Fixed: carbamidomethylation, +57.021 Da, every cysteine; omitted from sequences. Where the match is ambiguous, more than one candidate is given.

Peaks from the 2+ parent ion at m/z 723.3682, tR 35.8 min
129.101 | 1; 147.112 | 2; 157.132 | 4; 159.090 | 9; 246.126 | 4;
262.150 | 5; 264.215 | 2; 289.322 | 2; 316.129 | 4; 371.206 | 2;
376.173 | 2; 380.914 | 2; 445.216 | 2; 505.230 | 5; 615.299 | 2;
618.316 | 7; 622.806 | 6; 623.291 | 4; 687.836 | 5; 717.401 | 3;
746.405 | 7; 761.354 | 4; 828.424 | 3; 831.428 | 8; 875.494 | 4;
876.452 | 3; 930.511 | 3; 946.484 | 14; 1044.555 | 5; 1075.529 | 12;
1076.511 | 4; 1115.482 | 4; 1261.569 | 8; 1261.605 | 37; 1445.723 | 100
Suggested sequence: ALWEAEKLENDK (0.99)
Formula: C64H100N16O22 | Monoisotopic mass: 1444.7198 Da | Error: +1.4 ppm | Share of listed intensity explained: 73% | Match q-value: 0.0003 | Neutral mass: 1444.722 Da
Labelled peaks:
129.10: y1-H2O
147.11: y1
157.13: a2
159.09: W immonium
371.21: b3
505.23: y4
618.32: y5
687.84: y11 2+
746.41: y6
828.42: b7
946.48: y8
1075.53: y9
1261.61: y10
1445.72: precursor

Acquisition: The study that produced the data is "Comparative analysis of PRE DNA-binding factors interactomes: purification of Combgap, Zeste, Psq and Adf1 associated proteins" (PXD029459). The sample was prepared from Drosophila melanogaster. Experimental condition: strain: S2 cells; material: nuclear extract; extract: immunoprecipitation eluate. The digest was prepared with trypsin. Instrument = Orbitrap Fusion Lumos.